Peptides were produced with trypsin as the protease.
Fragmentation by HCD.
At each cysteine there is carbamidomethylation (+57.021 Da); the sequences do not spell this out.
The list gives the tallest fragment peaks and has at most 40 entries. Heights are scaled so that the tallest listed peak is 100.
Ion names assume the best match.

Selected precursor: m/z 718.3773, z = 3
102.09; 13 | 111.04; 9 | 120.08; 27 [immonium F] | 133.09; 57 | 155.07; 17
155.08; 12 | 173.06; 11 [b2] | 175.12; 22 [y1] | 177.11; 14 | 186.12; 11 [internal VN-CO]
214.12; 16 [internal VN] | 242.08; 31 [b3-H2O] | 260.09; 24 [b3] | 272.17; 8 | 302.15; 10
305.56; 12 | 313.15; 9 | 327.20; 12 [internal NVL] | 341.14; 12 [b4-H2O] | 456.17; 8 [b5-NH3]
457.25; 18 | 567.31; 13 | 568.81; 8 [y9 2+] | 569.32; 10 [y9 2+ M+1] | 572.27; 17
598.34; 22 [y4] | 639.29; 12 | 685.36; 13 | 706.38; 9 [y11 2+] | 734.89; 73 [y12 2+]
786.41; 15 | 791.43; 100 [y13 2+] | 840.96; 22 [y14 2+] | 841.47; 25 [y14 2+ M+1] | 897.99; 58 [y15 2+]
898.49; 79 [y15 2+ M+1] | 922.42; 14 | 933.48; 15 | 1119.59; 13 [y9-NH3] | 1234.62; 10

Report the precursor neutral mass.
Applying (m/z − 1.00728) × 3 yields 2152.110 Da.

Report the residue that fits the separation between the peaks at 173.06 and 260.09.
Subtraction gives 87.03, which matches the residue mass of serine (S) (87.03).

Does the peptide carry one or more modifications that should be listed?
Negative.

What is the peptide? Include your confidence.
1. DGSVNVLGQFPAVRDFLYR - 0.99

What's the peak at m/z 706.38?
The annotation at m/z 706.38 is y11 2+, which stands for the last 11 residues (QFPAVRDFLYR), charge 2+.

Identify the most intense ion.
The identity of the m/z 791.43 peak is y13 2+: the last 13 residues (LGQFPAVRDFLYR), charge 2+.